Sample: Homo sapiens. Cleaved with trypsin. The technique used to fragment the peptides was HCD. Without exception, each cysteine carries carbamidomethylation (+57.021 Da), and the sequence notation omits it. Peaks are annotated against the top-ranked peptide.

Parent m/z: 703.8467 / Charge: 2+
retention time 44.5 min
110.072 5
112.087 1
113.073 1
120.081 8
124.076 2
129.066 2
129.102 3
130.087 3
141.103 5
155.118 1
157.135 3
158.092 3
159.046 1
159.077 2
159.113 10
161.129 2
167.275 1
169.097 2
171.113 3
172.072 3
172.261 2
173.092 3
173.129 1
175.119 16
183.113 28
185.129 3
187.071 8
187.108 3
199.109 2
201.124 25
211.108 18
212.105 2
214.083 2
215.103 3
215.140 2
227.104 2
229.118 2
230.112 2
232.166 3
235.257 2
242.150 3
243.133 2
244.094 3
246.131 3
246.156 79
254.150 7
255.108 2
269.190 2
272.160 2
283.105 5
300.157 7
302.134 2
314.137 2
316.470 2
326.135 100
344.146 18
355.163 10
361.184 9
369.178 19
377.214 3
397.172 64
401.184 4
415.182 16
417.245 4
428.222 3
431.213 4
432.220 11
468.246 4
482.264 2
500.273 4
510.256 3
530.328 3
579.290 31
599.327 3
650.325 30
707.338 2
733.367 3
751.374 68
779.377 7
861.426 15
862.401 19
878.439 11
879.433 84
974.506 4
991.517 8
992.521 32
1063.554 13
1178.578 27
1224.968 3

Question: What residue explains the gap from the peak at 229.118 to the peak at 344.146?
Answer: The residue mass of aspartate (D) is 115.027, which matches the gap of 115.028.

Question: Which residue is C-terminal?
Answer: The residue is arginine (R).

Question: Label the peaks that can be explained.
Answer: y1 +R (175.119); y2 +A (246.156); y3 +D (361.184); y4 +A (432.220); y5 +F (579.290); y6 +A (650.325); y7 +T (751.374); y8 +Q (879.433); y9 +L (992.521); y10 +A (1063.554); y11 +D (1178.578); b2 +(+42.01)-SV (229.118); b3 +D (344.146); b4 +A (415.182); y1-17 (158.092); y7-18 (733.367); y8-18 (861.426); y8-17 (862.401); y8-18^2 (431.213); y9-18 (974.506); b2-18 (211.108); b3-18 (326.135); b4-18 (397.172); b5-18 (510.256); a2 (201.124); AL-28 internal (157.135); DA-28 internal (159.077); TA internal (173.092); AL internal (185.129); DA internal (187.071); VD-28 internal (187.108); QT-18 internal (212.105); VD internal (215.103); QT internal (230.112); LQ internal (242.150); DAL internal (300.157); R-17 immonium (112.087); F immonium (120.081)

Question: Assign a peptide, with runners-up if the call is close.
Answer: (+42.01)-SVDALQTAFADAR
Confidence: 0.99

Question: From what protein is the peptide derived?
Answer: Perilipin-5 (PLIN5, Q00G26), residues 322 to 334.

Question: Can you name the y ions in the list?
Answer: y1, y2, y3, y4, y5, y6, y7, y8, y9, y10 and y11.

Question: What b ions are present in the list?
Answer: b2, b3 and b4.